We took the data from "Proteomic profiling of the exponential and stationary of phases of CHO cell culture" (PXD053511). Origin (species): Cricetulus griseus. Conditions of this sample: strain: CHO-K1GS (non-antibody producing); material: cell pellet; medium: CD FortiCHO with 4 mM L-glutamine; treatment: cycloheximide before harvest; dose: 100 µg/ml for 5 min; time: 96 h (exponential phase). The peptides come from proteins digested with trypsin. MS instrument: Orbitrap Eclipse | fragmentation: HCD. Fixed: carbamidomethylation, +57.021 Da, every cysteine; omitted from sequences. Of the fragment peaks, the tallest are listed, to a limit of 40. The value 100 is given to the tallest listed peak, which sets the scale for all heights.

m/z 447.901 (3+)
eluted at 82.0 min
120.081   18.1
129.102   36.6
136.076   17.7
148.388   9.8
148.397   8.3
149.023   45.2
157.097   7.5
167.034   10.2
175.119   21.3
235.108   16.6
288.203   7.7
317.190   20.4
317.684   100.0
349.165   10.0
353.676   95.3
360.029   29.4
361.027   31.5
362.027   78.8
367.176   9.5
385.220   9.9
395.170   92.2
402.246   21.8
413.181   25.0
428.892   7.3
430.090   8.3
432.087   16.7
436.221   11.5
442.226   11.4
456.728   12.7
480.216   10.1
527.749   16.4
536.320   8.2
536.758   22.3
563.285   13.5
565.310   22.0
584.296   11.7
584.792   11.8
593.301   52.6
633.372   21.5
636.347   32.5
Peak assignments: a2 (129.10) | Y immonium (136.08) | b2 (157.10) | y1 (175.12) | internal AY (235.11) | y2 (288.20) | y3-NH3 (385.22) | y3 (402.25) | y11+++ (428.89) | parent-NH3+++ (442.23) | y8++ (480.22) | y9-H2O++ (527.75) | y9++ (536.76) | y4 (565.31) | y10-H2O++ (584.30) | y10-NH3++ (584.79) | y10++ (593.30) | y5 (636.35)
Ranking:
- GVLLLGDAYNLR plus a calcium ion in place of two protons (+37.947 Da), site not determined (prob. 0.90)
Taxon: Cricetulus griseus; Precursor neutral mass: 1340.681 Da